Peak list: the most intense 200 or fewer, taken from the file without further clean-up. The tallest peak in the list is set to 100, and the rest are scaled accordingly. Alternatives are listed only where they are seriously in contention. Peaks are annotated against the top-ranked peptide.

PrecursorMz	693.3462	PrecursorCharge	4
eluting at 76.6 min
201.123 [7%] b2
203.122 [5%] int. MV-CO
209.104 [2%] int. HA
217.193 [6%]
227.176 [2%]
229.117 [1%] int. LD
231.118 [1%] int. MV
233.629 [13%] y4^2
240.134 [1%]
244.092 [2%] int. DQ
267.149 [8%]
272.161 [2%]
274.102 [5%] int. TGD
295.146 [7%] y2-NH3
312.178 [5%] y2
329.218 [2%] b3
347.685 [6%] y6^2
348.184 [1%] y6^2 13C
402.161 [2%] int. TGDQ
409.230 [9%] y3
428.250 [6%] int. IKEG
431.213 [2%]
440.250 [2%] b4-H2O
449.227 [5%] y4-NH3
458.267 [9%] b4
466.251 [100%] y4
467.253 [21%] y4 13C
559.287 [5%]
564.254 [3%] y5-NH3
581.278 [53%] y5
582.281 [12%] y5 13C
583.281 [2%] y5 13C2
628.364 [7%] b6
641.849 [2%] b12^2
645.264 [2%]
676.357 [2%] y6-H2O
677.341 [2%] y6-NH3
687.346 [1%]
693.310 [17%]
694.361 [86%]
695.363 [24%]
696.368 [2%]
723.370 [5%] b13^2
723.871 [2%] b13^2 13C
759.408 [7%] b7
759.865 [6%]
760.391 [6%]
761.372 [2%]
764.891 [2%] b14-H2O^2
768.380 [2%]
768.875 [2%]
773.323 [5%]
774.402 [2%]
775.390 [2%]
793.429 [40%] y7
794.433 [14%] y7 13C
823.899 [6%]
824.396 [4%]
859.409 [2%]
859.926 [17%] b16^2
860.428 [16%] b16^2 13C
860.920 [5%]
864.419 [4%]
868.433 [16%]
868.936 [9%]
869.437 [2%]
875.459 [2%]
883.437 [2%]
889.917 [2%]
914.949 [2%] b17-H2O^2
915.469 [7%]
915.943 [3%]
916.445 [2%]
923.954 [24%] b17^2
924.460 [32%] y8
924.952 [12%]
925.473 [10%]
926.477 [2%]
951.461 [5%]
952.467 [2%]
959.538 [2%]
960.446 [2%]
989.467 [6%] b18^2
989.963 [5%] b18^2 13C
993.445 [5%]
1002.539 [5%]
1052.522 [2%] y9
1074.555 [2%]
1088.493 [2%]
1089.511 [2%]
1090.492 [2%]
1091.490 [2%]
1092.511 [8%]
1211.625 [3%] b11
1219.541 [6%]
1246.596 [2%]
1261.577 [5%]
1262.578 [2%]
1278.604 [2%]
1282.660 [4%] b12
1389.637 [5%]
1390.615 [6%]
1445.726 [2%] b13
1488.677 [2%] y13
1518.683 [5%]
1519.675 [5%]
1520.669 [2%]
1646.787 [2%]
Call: SIKEGLMTTIHAYTGDQMVLDGPHR
Est. probability: 0.99
Other possibilities: none close
Modified residues: none | Mass error: -0.8 ppm | Share of listed intensity explained: 57% | Cleavages seen: 16 of 24 | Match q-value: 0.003 | Observed mass: 2769.356 Da | Order not shown by the fragments: S1-I2, G5-L6, T8-H11, T14-D16, H24-R25

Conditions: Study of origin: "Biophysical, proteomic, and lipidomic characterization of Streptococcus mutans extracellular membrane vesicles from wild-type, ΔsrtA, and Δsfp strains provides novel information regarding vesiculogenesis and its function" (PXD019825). Sampled organism(s): Streptococcus mutans serotype C. Sample conditions: material: cytoplasmic membrane; medium: Terleckyj defined medium; genotype: srtA deletion. Cleavage enzyme: trypsin. Which instrument? Q Exactive HF.